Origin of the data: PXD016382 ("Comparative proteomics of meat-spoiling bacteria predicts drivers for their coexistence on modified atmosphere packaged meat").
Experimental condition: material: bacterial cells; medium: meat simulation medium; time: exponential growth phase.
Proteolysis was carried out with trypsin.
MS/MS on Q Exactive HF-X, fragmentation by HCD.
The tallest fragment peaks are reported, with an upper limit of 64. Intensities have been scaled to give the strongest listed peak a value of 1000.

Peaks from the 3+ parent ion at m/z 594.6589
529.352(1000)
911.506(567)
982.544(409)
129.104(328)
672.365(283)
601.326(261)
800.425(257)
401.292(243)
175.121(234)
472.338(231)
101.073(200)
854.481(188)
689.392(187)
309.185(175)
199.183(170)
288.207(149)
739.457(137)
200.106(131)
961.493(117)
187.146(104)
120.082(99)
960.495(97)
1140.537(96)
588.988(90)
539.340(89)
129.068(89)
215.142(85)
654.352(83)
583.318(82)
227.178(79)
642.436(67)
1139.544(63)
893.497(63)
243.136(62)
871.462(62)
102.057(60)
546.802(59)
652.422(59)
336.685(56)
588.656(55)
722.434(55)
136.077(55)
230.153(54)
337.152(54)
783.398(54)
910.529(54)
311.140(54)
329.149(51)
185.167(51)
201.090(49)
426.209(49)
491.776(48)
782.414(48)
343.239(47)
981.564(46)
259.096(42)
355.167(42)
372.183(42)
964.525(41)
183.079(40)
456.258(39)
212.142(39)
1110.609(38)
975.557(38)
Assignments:
- 175.121: y1
- 288.207: y2
- 401.292: y3
- 529.352: y5
- 642.436: y6
- 739.457: y7
- 854.481: y8
- 911.506: y9
- 456.258: y9^2+
- 982.544: y10
- 491.776: y10^2+
- 1110.609: y11
- 230.153: b2
- 343.239: b3
- 601.326: b5
- 672.365: b6
- 336.685: b6^2+
- 800.425: b7
- 871.462: b8
- 1140.537: b11
- 722.434: y7-17
- 893.497: y9-18
- 964.525: y10-18
- 546.802: y11-18^2+
- 212.142: b2-18
- 583.318: b5-18
- 654.352: b6-18
- 782.414: b7-18
- 783.398: b7-17
- 588.656: prec-18^3+
- 588.988: prec-17^3+
- 129.068: int AG
- 183.079: int EA-18
- 187.146: int TL-28
- 199.183: int LL-28
- 200.106: int AQ
- 201.090: int EA
- 215.142: int TL
- 227.178: int LL
- 243.136: int LE
- 259.096: int EE
- 311.140: int EAQ-18
- 329.149: int EAQ
- 372.183: int LEE
- 101.073: immonium Q
- 102.057: immonium E
Match: KTLEEAQAGDN[Ammonia-loss]IGALLR 75%
Precursor neutral mass: 1780.955 Da